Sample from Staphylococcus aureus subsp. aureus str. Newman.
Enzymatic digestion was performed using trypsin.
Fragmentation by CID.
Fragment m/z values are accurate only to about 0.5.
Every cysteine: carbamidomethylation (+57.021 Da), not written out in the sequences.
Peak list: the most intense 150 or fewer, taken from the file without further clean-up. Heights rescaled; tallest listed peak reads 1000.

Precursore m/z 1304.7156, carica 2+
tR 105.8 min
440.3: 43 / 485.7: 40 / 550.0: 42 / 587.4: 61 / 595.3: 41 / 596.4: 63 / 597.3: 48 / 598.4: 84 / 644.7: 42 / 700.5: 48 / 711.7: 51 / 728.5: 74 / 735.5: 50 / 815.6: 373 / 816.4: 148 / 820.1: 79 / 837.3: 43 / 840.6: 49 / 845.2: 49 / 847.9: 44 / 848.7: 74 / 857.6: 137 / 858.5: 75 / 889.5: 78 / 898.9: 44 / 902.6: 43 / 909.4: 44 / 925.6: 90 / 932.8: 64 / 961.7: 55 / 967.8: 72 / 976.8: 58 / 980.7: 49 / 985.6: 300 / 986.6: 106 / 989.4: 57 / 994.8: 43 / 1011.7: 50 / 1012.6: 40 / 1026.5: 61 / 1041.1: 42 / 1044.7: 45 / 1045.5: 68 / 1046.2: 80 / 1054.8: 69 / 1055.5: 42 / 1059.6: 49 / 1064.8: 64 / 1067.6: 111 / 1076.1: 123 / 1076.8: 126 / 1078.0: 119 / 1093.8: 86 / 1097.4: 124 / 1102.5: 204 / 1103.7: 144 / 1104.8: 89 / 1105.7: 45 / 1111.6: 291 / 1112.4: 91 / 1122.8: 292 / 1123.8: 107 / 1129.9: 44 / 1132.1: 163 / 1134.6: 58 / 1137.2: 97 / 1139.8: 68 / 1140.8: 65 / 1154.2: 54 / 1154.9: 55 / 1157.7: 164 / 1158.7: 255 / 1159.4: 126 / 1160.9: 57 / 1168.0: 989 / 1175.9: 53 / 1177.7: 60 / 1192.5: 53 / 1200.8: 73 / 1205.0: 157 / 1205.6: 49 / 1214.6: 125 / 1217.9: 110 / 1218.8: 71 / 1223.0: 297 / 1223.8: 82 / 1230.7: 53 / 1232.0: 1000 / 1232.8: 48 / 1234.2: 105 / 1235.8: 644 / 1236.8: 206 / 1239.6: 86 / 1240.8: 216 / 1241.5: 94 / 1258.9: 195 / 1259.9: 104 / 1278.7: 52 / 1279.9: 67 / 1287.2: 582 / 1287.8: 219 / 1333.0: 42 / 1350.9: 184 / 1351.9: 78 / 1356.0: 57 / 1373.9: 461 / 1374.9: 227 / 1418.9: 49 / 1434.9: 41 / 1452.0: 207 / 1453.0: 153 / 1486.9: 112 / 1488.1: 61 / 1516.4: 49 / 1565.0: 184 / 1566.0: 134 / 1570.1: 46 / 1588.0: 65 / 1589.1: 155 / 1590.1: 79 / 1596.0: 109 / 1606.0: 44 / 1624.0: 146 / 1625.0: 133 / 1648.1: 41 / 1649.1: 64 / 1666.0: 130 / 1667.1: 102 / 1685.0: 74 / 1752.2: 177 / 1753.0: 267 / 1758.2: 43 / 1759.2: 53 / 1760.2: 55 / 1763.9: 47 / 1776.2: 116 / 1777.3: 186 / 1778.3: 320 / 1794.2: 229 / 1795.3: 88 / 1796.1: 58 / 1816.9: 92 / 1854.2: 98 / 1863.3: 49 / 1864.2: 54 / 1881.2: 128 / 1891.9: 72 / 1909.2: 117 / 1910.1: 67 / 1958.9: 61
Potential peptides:
1. ISKEELDQTLTDLHKENLLLQK - 99%
Monoisotopic mass: 2607.4119 Da; Precursor mass error: +1.8 ppm; Protein match: 5-methyltetrahydropteroyltriglutamate--homocysteine methyltransferase (metE, A6QE38); Protein's organism: Staphylococcus aureus; Observed mass: 2607.417 Da; Stretches of unproven order: I1-S2, K3-E5, N17-L20
Explained peaks:
b4-H2O: 440.3
b5: 587.4
b6: 700.5
y6-NH3: 711.7
y6: 728.5
b7: 815.6
b7 iso1: 816.4
y7-NH3: 840.6
y7: 857.6
y7 iso1: 858.5
b8-H2O: 925.6
y8-H2O: 967.8
y8: 985.6
y8 iso1: 986.6
b9: 1044.7
y9: 1122.8
y9 iso1: 1123.8
a10: 1129.9
b10-H2O: 1139.8
b10: 1157.7
b20++: 1168.0
y20++: 1205.0
y10-H2O: 1217.9
b21++: 1232.0
y10: 1235.8
y10 iso1: 1236.8
b11-H2O: 1240.8
b11: 1258.9
b11 iso1: 1259.9
y11-H2O: 1333.0
y11: 1350.9
y11 iso1: 1351.9
b12: 1373.9
b12 iso1: 1374.9
y12-NH3: 1434.9
y12: 1452.0
y12 iso1: 1453.0
b13: 1486.9
y13: 1565.0
y13 iso1: 1566.0
b14-H2O: 1606.0
b14: 1624.0
b14 iso1: 1625.0
y14-H2O: 1648.1
y14-NH3: 1649.1
y14: 1666.0
y14 iso1: 1667.1
b15: 1752.2
y15-H2O: 1776.2
y15: 1794.2
y15 iso1: 1795.3
b16: 1881.2
y16: 1909.2
y16 iso1: 1910.1